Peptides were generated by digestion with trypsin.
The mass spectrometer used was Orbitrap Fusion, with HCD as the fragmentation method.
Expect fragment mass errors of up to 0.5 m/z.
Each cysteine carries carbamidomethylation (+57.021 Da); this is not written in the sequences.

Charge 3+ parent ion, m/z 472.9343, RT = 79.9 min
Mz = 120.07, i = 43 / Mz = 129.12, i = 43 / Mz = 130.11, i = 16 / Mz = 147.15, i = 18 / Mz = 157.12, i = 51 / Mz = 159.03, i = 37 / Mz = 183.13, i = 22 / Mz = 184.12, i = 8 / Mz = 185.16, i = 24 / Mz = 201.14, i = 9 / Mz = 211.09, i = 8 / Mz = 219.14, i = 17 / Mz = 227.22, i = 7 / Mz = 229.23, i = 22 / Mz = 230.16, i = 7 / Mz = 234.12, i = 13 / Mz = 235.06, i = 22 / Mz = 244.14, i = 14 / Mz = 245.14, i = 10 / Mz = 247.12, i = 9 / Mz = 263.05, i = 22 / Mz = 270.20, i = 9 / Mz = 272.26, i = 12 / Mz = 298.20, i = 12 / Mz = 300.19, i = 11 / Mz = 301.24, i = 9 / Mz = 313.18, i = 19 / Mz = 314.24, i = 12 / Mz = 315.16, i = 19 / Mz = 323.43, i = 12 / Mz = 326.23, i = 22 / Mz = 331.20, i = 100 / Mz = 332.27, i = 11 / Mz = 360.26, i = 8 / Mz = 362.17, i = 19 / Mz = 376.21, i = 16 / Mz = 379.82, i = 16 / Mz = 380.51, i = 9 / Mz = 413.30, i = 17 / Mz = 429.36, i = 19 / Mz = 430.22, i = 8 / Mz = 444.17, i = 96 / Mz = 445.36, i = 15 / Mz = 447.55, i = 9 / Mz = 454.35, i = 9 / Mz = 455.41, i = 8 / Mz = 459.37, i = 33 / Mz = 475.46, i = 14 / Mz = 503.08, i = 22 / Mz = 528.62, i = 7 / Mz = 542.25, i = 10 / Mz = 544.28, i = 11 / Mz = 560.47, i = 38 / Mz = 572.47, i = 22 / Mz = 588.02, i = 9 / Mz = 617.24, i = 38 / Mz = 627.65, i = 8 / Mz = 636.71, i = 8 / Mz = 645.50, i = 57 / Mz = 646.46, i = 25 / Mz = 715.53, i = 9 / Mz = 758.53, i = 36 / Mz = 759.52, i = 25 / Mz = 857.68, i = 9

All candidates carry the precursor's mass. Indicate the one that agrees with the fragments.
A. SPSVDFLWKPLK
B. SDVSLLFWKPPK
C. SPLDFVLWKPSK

C, sequence SPLDFVLWKPSK. Totals of matched b and y ions: 5 for A, 3 for B and 18 for C.

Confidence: 99%
Interpreted peaks: 147.15 y1; 234.12 y2; 331.20 y3; 459.37 y4; 645.50 y5; 323.43 y5²⁺; 758.53 y6; 379.82 y6²⁺; 857.68 y7; 429.36 y7²⁺; 503.08 y8²⁺; 560.47 y9²⁺; 617.24 y10²⁺; 444.17 y11³⁺; 185.16 b2; 298.20 b3; 413.30 b4; 129.12 y1-H2O; 157.12 a2; 270.20 a3; 120.07 F immonium; 159.03 W immonium; 646.46 y5 M+1